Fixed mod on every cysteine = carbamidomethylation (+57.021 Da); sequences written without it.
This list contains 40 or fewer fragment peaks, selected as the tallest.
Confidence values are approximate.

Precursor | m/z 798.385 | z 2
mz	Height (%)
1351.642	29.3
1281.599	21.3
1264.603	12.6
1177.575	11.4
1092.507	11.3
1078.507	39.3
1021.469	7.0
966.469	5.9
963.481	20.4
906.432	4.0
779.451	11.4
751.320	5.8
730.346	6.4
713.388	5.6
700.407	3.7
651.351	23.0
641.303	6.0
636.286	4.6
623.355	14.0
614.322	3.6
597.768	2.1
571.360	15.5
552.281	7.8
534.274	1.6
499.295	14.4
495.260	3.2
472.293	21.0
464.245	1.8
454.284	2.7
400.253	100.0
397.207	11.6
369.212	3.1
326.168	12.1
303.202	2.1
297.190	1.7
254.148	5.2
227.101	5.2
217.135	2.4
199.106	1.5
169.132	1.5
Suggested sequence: LMSSVDSYVDVPQR [99%]
Molecular formula: C68H110N18O24S
Monoisotopic mass: 1594.7661 Da
Matched intensity: 30%
Backbone bonds with an ion: 8 of 13
Precursor neutral mass: 1594.755 Da
Interpreted peaks: y9 (1078.51); y12 (1351.64); y8 (963.48); y4 (499.30); y11 (1264.60); y10 (1177.58); y6 (713.39); y5 (614.32); a2 (217.14)

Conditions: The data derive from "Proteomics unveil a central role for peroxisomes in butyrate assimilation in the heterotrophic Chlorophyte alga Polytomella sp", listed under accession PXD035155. Origin (species): Polytomella sp. SAG 198.80. The sample: strain: SAG 198.80; material: cells; medium: HAP medium with acetate (1 gC/L); time: exponential growth phase. Proteins were digested with trypsin. The instrument used was Q Exactive HF.